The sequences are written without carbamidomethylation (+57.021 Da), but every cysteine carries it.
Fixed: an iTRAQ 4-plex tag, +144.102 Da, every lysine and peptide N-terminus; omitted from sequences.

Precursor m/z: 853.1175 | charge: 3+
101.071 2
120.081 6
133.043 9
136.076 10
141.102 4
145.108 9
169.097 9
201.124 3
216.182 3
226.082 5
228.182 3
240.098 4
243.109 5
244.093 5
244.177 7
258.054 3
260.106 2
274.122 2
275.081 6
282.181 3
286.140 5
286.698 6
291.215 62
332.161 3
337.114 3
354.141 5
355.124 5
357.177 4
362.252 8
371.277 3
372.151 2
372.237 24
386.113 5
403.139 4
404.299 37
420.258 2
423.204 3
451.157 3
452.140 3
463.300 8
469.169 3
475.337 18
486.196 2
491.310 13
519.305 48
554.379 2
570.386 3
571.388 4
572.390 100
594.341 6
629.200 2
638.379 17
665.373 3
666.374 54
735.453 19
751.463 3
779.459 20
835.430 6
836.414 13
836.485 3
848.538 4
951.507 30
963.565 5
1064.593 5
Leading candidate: VQFFIGDLCNQQDLYPALK 99%
PTMs: only the fixed ones
Share of listed intensity explained: 84%
Backbone bonds with an ion: 15 of 18
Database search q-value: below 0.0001
Protein: Sterol-4-alpha-carboxylate 3-dehydrogenase, decarboxylating (Nsdhl, Q9R1J0)
Neutral mass: 2556.331 Da
Residues the ladder does not order: C9-Q12
Ions assigned: y4 572.390, y1 291.215, b4 666.374, b3 519.305, y2 404.299, b7 951.507, b2 372.237, b5 779.459, y5 735.453, y3 475.337, a4 638.379, a3 491.310, imm. Y 136.076, tag ion 145.108, int. PA 169.097, imm. C(cam) 133.043, b1 244.177, int. CN 275.081, imm. F 120.081, y4^2 286.698, b8 1064.593, y7 963.565, int. IGD 286.140, int. QD 244.093, int. NQ 243.109, y6 848.538, int. PA-28 141.102, int. CNQ 403.139, int. QDL 357.177, b6 836.485, int. QFF 423.204, a1 216.182, int. YPA 332.161, int. PAL 282.181, a5 751.463, int. NQQD 486.196, int. QQD 372.151, imm. Q 101.071, y4-18 554.379, int. LC 274.122

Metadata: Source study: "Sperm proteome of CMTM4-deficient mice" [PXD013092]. Sample species: Mus musculus. The proteins had been digested by trypsin. Spectra were acquired on Q Exactive.